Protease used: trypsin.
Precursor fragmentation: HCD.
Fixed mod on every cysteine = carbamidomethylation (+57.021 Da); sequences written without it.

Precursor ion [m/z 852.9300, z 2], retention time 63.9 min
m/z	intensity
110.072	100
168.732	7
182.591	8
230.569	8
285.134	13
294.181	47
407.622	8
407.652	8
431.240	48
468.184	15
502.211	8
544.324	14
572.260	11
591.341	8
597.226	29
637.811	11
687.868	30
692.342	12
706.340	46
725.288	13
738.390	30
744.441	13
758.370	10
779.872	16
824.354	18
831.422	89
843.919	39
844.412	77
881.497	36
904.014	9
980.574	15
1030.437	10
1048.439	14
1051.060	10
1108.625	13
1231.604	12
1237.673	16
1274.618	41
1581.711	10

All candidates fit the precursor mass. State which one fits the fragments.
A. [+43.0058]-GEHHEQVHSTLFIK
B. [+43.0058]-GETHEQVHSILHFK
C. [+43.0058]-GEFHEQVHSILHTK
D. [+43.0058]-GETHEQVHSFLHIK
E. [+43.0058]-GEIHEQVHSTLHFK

B: [+43.0058]-GETHEQVHSILHFK.

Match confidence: 99%
Peak assignments:
imm. H: 110.07
precursor-NH3++: 844.41
y3: 431.24
y2: 294.18
b12++: 706.34
b11: 1274.62
precursor-H2O++: 843.92
y7: 881.50
y12++: 738.39
y11++: 687.87
b5: 597.23
b7: 824.35
y10: 1237.67
b13++: 779.87
y8: 980.57
b4: 468.18
b9: 1048.44
y4: 544.32
internal HF: 285.13
y6: 744.44
b6: 725.29
y9: 1108.63
b10-H2O++: 572.26
b11++: 637.81
b9-H2O: 1030.44